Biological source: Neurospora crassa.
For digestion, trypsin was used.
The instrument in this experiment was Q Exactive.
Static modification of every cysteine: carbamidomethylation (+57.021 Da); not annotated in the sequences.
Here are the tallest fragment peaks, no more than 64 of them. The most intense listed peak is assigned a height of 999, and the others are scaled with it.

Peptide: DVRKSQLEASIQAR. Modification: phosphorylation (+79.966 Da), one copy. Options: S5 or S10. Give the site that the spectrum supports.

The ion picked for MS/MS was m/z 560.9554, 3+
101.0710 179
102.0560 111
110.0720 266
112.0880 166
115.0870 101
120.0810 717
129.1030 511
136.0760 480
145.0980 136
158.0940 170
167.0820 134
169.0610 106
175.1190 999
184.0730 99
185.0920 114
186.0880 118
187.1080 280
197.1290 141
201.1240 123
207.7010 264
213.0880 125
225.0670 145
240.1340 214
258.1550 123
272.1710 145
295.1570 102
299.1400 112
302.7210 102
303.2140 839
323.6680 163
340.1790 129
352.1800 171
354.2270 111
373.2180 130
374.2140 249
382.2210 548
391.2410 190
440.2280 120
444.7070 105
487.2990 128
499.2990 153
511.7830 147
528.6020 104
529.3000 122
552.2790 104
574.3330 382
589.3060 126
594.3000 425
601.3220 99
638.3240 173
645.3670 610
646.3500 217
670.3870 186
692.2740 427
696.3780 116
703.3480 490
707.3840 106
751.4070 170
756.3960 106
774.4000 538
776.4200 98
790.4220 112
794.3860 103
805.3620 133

The assignment to S5 agrees with y5 at 574.3330 and y6 at 645.3670, while the assignment to S10 does not. DVRKS(+79.97)QLEASIQAR, modified at S5.

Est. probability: 0.90
Matched peaks:
- 101.0710: imm(Q)
- 102.0560: imm(E)
- 112.0880: imm(R-NH3)
- 158.0940: y1-NH3
- 175.1190: y1
- 187.1080: a2
- 374.2140: y3
- 487.2990: y4
- 499.2990: b4
- 574.3330: y5
- 645.3670: y6
- 696.3780: b6-H3PO4
- 756.3960: y7-H2O